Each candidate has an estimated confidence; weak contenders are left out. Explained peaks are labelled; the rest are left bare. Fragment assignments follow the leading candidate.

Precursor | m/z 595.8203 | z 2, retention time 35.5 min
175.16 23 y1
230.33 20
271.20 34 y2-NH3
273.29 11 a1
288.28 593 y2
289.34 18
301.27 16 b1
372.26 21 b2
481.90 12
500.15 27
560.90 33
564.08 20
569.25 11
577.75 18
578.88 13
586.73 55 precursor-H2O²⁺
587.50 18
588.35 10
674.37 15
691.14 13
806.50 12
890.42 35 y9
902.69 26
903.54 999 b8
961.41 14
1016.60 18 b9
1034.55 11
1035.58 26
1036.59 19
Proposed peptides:
- [TMT6plex]-AAQSSGGDLR [secure]
PTMs: a TMT 6/10/11-plex tag on the N-terminus | Formula: C45[13C]4H84N15[15N]O18 | Matched intensity: 84% | Bond coverage: 4 of 9 | Source protein: Signal recognition particle subunit SRP68 (PAPYR_11330, A0ABQ8U6U6) | Taxon: Paratrimastix pyriformis | Stretches of unproven order: Q3-D8

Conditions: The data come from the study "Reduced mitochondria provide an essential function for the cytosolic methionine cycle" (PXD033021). Source species: Paratrimastix pyriformis. Conditions of this sample: material: cells; tmt channels: differential centrifugation subcellular fractions (LOPIT). Digestion: trypsin. The spectra come from Orbitrap Fusion, and fragmentation was by CID. MS2 resolution: low (0.5 m/z tolerance).